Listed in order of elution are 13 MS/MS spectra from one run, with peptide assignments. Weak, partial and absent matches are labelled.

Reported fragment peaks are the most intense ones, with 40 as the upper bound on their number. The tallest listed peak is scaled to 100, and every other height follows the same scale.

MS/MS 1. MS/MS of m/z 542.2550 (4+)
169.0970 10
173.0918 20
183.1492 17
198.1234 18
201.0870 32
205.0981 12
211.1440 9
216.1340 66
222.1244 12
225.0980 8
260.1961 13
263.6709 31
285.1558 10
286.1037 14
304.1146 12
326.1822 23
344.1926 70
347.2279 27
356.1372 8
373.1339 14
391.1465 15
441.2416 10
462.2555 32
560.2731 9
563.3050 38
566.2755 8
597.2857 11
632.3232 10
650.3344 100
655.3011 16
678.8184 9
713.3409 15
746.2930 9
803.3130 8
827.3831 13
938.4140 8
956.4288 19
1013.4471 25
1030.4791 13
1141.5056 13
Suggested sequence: SKQPIMSHFGGEGC[Carbamidomethyl]STDSIK
Probability: 0.90
Runners-up: -
Matched intensity: 66%; Bond coverage: 9 of 19; Taxon: Salmo salar
What each peak is:
650.3344: y6
344.1926: b3
216.1340: b2
563.3050: y5
462.2555: y4
347.2279: y3
326.1822: b3-H2O
198.1234: b2-H2O
183.1492: internal PI-CO
391.1465: internal STDS
713.3409: internal PIMSHF
286.1037: internal STD-H2O
260.1961: y2
304.1146: internal STD
205.0981: internal FG
441.2416: b4
632.3232: y6-H2O
678.8184: b13^2
211.1440: internal PI
225.0980: internal SH
356.1372: internal MSH
566.2755: internal PIMSH

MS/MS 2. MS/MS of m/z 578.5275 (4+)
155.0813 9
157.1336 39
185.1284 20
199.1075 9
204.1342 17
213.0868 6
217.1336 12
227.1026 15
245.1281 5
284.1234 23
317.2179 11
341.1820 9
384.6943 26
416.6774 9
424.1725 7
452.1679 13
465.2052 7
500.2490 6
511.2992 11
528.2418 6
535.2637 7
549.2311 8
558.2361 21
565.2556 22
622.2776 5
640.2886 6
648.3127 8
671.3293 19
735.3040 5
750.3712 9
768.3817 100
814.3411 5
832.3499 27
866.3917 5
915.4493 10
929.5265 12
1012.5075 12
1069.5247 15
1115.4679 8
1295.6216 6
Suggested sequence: LAPDKTTC[Carbamidomethyl]EPEGPFPC[Carbamidomethyl]GHLGK
Probability: 0.99
Runners-up: -
Matched intensity: 77%; Bond coverage: 10 of 20; Taxon: Salmo salar
What each peak is:
768.3817: y7
157.1336: a2
384.6943: y7^2
284.1234: internal APD
565.2556: internal PC[Carbamidomethyl]GHL
185.1284: b2
671.3293: y6
204.1342: y2
227.1026: internal EP
1069.5247: y10
452.1679: internal PC[Carbamidomethyl]GH
217.1336: internal PF-CO
1012.5075: y9
317.2179: y3
511.2992: y5
915.4493: y8
341.1820: internal PDK
199.1075: internal EP-CO
155.0813: internal GP
648.3127: y12^2
535.2637: y10^2
213.0868: internal PD
1295.6216: y12
528.2418: internal PEGPF
622.2776: internal PC[Carbamidomethyl]GHLG
245.1281: internal PF

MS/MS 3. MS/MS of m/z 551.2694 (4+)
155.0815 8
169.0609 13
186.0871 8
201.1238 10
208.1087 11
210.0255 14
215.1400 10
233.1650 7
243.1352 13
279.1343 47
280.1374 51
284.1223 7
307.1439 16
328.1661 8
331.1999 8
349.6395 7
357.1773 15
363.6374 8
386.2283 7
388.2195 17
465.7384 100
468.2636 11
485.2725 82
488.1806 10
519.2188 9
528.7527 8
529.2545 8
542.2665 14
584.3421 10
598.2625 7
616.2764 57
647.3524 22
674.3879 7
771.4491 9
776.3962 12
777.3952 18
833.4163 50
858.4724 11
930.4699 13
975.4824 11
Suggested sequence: ANSQDMETFKTEVHVPPGSK
Probability: 0.60
Runners-up: -
What each peak is:
485.2725: y5
388.2195: y4
169.0609: b2-NH3
584.3421: y6
186.0871: b2
Probably mixed in: GDPGESGLGWK, charge 2, m/z 551.76; its peaks: y6 647.3524, y7 776.3962, y8 833.4163, y9 930.4699

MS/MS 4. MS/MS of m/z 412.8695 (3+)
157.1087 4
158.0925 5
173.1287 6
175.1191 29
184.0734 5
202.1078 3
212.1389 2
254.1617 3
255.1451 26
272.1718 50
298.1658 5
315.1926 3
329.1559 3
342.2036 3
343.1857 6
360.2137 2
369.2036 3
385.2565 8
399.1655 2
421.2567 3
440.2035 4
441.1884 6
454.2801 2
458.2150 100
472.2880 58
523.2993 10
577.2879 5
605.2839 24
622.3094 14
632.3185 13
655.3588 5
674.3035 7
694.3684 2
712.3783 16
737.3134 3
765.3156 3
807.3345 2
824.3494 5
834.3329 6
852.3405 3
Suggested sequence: RWDFC[Carbamidomethyl]SIPR
Probability: 0.99
Runners-up: -
Matched intensity: 79%; Bond coverage: 7 of 8
What each peak is:
458.2150: b3
472.2880: y4
272.1718: y2
175.1191: y1
255.1451: y2-NH3
605.2839: b4
632.3185: y5
385.2565: y3
343.1857: b2
441.1884: b3-NH3
834.3329: b6-H2O
158.0925: y1-NH3
824.3494: a6
577.2879: a4
157.1087: y1-H2O
440.2035: b3-H2O
315.1926: a2
852.3405: b6
254.1617: y2-H2O
765.3156: b5
454.2801: y4-H2O

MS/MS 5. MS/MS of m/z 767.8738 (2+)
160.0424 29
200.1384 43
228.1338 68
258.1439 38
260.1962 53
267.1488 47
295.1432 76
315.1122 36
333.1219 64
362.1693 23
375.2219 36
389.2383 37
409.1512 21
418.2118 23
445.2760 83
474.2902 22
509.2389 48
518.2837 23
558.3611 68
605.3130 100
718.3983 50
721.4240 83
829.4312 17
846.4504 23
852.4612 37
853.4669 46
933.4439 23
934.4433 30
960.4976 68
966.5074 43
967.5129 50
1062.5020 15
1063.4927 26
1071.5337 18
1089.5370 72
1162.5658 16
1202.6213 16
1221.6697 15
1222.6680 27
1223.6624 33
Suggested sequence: MSNLENQISEIEK
Probability: 0.99
Runners-up: -
Matched intensity: 34%; Bond coverage: 8 of 12; Taxon: Salmo salar
What each peak is:
605.3130: y5
1089.5370: y9
960.4976: y8
333.1219: b3
718.3983: y6
258.1439: y2-H2O
389.2383: y3
315.1122: b3-H2O
518.2837: y4
846.4504: y7
1071.5337: y9-H2O
829.4312: y7-NH3
1202.6213: y10

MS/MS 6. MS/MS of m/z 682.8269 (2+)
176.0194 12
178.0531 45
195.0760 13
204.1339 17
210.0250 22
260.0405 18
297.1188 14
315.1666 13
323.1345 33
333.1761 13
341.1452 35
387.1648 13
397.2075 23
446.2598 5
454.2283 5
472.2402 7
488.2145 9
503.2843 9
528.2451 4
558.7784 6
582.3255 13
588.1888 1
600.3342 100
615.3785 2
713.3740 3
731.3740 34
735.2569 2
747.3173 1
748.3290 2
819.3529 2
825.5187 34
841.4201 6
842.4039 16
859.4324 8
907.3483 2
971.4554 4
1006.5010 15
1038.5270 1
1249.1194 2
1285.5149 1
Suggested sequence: ETQFQMPGLEGK
Probability: 0.99
Runners-up: -
Matched intensity: 58%; Bond coverage: 8 of 11; Taxon: Salmo salar
What each peak is:
600.3342: y6
341.1452: b3-H2O
731.3740: y7
397.2075: internal PGLE
204.1339: y2
842.4039: y8-NH3
1006.5010: y9
582.3255: y6-H2O
315.1666: y3-H2O
333.1761: y3
488.2145: b4-H2O
503.2843: y5
859.4324: y8
558.7784: y10-H2O^2
841.4201: y8-H2O
446.2598: y4
454.2283: internal PGLEG
747.3173: b6-H2O

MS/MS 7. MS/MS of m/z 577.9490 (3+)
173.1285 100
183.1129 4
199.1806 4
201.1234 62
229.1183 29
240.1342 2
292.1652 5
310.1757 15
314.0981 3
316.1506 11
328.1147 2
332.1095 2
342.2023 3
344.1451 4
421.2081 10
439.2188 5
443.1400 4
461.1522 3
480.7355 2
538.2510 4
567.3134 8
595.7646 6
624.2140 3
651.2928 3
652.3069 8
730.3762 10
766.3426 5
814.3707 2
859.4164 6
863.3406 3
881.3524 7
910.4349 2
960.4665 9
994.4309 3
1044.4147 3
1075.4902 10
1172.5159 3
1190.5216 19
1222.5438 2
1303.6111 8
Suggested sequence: SIDLLDDTEYKEYK
Probability: 0.99
Runners-up: -
Matched intensity: 89%; Bond coverage: 11 of 13
What each peak is:
173.1285: a2
201.1234: b2
229.1183: internal ID
1190.5216: y9
310.1757: y2
316.1506: b3
421.2081: y3-H2O
1075.4902: y8
730.3762: y5
960.4665: y7
652.3069: y10^2
1303.6111: y10
567.3134: y4
595.7646: y9^2
859.4164: y6
292.1652: y2-H2O
439.2188: y3
183.1129: b2-H2O
538.2510: y8^2
344.1451: internal LDD
1172.5159: y9-H2O
461.1522: internal DDTE
342.2023: internal IDL
314.0981: internal DDT-H2O
332.1095: internal DDT
480.7355: y7^2

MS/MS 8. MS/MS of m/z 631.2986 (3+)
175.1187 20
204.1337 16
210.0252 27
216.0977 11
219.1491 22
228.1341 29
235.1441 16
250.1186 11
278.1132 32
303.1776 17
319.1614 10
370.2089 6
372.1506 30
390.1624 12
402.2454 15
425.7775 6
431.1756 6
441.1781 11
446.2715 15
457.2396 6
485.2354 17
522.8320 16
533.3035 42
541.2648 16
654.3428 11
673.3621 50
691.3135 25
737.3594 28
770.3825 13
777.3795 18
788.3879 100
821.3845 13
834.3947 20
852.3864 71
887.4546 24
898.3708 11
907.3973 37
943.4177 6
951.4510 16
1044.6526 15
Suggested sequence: LPDSAVAVTMSEC[Carbamidomethyl]EVGAR
Probability: 0.90
Runners-up: -
Matched intensity: 14%; Bond coverage: 6 of 17; Taxon: Salmo salar
What each peak is:
907.3973: y8
691.3135: y6
175.1187: y1
303.1776: y3
402.2454: y4
654.3428: b7

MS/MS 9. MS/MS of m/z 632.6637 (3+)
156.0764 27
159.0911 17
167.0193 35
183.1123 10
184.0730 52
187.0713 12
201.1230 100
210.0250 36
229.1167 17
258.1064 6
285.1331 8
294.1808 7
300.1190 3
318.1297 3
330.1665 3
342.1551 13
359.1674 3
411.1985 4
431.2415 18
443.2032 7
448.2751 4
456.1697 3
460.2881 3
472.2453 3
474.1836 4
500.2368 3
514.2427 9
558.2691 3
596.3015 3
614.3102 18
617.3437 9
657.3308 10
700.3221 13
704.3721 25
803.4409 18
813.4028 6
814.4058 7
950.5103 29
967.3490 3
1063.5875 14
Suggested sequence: DLSSTTDLLFVSSVHFK
Probability: 0.99
Runners-up: -
Matched intensity: 45%; Bond coverage: 8 of 16; Taxon: Salmo salar
What each peak is:
201.1230: a2
950.5103: y8
704.3721: y6
803.4409: y7
431.2415: y3
229.1167: b2
1063.5875: y9
617.3437: y5
285.1331: internal HF
294.1808: y2
411.1985: internal SSVH
318.1297: internal TTD
330.1665: internal TDL
300.1190: internal TTD-H2O

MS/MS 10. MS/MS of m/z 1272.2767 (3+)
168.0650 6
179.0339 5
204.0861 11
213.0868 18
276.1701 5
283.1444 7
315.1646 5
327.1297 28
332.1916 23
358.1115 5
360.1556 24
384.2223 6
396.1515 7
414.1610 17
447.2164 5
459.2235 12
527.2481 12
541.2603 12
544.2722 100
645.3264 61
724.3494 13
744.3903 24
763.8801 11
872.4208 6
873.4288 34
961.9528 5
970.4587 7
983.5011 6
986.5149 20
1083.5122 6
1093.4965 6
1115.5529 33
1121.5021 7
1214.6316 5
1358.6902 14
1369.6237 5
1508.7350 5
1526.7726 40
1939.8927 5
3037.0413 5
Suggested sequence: YFKPGM[Oxidation]PFDVSVYITNPDNSPASGVEIEVTPDNAK
Probability: 0.85
Runners-up: -
Matched intensity: 86%; Bond coverage: 12 of 34
What each peak is:
544.2722: y5
645.3264: y6
1526.7726: y15
873.4288: y8
1115.5529: y10
327.1297: internal NPD
360.1556: internal PFD
744.3903: y7
332.1916: y3
986.5149: y9
213.0868: internal PD
414.1610: internal PDNS
1358.6902: y13
459.2235: internal PFDV
541.2603: internal PASGVE
527.2481: y5-NH3
763.8801: y15^2
970.4587: y19^2
283.1444: a2
872.4208: b15-H2O^2
1508.7350: y15-H2O
961.9528: y19-NH3^2
447.2164: y4
1939.8927: y19
1214.6316: y11
315.1646: y3-NH3
276.1701: internal FK

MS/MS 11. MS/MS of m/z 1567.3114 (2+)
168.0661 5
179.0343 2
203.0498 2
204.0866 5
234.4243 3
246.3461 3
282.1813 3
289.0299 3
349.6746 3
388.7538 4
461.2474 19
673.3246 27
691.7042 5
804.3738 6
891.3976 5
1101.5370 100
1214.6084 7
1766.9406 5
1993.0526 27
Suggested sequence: TVGDAPALLSSEPEPIQTLIPLSMPDANTR
Probability: 0.90
Runners-up: -
Matched intensity: 85%; Bond coverage: 8 of 29; Taxon: Salmo salar
What each peak is:
1101.5370: y10
673.3246: y6
1993.0526: y18
461.2474: y4
1214.6084: y11
804.3738: y7
1766.9406: y16
891.3976: y8
282.1813: internal PAL

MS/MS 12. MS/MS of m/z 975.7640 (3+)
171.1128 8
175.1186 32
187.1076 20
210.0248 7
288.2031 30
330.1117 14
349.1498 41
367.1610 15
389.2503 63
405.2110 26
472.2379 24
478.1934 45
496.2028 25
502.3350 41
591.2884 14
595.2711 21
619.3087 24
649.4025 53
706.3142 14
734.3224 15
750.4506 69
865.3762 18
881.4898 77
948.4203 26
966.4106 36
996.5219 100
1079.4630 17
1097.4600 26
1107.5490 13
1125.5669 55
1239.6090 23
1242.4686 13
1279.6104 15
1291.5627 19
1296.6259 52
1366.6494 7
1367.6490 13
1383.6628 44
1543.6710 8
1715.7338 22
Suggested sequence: DVKEFMDTMLGDC[Carbamidomethyl]SGNEDMTFLTLR
Probability: 0.99
Runners-up: -
Matched intensity: 75%; Bond coverage: 17 of 24; Taxon: Salmo salar
What each peak is:
996.5219: y8
881.4898: y7
750.4506: y6
389.2503: y3
1125.5669: y9
649.4025: y5
1296.6259: y11
1383.6628: y12
502.3350: y4
175.1186: y1
288.2031: y2
1097.4600: b9
405.2110: internal KEF
948.4203: b8-H2O
472.2379: b4
619.3087: b5
1239.6090: y10
1715.7338: y15
187.1076: a2
865.3762: b7
1079.4630: b9-H2O
367.1610: b6-NH3^2
1279.6104: y11-NH3
1107.5490: y9-H2O
171.1128: internal LG

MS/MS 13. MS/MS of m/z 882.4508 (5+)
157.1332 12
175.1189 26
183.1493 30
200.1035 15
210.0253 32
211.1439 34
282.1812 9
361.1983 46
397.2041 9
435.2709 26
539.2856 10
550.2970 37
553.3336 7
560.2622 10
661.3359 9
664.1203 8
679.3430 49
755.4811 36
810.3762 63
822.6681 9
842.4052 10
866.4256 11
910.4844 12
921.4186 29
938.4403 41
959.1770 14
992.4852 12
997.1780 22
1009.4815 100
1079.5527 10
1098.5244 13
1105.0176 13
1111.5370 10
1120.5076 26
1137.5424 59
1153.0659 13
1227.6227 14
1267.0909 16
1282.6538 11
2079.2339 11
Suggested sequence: LAPLADNM[Oxidation]QAQLKPLAENMQAQLKPLVDNVQAQMEDLFR
Probability: 0.80
Runners-up: LAPLADNMQAQLKPLAENM[Oxidation]QAQLKPLVDNVQAQMEDLFR 0.05
Same sequence; the site is what is uncertain.
Taxon: Salmo salar
What each peak is (top candidate):
1009.4815: y8
810.3762: y6
1137.5424: y9
679.3430: y5
938.4403: y7
550.2970: y4
211.1439: internal PL
183.1493: internal PL-CO
921.4186: y7-NH3
175.1189: y1
1120.5076: y9-NH3
435.2709: y3
200.1035: internal QA
157.1332: a2
1282.6538: b12
539.2856: internal PLVDN
842.4052: b8
560.2622: y9-H2O^2
282.1812: b3
661.3359: y5-H2O

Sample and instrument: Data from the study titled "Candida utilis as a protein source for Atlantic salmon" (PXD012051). In terms of species, the sample is from Salmo salar. Atlantic salmon were fed a fishmeal control diet or diets with soybean meal and/or Candida utilis yeast to study distal intestine responses and plasma proteome changes. Plasma from four fish per diet (fishmeal, soybean meal, soybean meal plus 200 g/kg C. utilis, fishmeal plus 200 g/kg C. utilis) was sampled after 30 days of feeding and analysed by label-free proteomics. The sample: material: blood plasma. Proteolysis: trypsin. Source instrument: Q Exactive.